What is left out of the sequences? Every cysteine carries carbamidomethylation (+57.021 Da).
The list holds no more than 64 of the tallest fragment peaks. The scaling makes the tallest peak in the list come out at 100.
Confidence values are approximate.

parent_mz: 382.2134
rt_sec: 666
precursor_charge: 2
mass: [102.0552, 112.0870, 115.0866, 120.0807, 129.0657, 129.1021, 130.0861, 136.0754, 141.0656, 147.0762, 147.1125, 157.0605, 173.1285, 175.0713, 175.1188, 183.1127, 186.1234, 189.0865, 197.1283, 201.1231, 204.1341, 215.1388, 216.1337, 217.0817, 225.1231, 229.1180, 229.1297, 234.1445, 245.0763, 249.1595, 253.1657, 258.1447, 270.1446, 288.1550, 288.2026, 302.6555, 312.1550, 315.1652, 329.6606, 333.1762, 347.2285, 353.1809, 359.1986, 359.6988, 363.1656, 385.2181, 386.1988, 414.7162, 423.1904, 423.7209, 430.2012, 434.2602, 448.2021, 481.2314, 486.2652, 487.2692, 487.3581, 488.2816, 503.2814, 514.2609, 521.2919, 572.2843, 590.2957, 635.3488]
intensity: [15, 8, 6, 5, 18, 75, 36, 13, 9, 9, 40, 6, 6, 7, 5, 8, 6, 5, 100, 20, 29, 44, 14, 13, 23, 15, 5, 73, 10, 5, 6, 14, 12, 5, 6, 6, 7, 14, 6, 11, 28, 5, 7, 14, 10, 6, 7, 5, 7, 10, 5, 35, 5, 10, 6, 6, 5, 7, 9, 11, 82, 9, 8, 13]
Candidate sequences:
1. ELSSLSK [0.50]
2. EISSLSK [0.50]
I/L variants: identical fragment masses.
Measured neutral mass: 762.412 Da
Marked peaks, assuming the first:
102.0552 → a1
129.1021 → y1-H2O
130.0861 → y1-NH3
147.1125 → y1
215.1388 → a2
216.1337 → y2-H2O
225.1231 → b2-H2O
234.1445 → y2
270.1446 → int. LSS-H2O
288.1550 → int. LSS
312.1550 → b3-H2O
347.2285 → y3
434.2602 → y4
503.2814 → y5-H2O
521.2919 → y5

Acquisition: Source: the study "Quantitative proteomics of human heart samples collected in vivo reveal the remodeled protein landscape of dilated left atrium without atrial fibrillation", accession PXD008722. Source organism: Homo sapiens. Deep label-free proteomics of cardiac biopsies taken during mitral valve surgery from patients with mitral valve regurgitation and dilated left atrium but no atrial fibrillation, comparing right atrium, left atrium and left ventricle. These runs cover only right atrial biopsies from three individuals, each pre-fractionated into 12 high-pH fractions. Conditions of this sample: material: right atrium biopsy; clinical group: mitral valve regurgitation; fraction: 4. Cleavage enzyme: trypsin. Recorded with HCD fragmentation (instrument: Q Exactive).